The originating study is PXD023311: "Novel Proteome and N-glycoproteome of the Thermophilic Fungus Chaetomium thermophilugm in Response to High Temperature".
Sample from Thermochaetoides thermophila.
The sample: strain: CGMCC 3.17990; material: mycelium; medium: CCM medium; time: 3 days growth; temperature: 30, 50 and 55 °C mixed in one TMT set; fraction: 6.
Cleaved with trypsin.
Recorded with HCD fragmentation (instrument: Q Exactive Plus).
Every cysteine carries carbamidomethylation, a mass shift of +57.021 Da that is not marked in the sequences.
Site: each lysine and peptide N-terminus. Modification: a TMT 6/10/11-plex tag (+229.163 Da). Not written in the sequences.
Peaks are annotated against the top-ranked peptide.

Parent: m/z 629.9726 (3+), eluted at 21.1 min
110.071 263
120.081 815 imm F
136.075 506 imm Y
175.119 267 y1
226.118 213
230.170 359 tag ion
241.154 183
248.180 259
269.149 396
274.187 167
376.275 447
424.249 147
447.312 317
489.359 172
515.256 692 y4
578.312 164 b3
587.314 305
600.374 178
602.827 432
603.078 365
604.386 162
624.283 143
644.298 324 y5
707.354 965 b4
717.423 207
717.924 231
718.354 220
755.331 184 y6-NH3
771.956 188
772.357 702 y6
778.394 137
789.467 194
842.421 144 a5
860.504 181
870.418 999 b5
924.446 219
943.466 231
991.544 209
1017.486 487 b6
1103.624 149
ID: QGYEYFVQEPNER
Confidence: firm, 99%
Chemical formula: C82[13C]4H123N20[15N]O27
Precursor error: -2.2 ppm
Cleavages seen: 8 of 12
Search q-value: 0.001
From protein: NADH dehydrogenase [ubiquinone] iron-sulfur protein 4, mitochondrial (CTHT_0039340, G0S3Y7)
Position in protein: 174-186
Species: Chaetomium thermophilum
Order taken from the database: Q1-Y3, P10-E12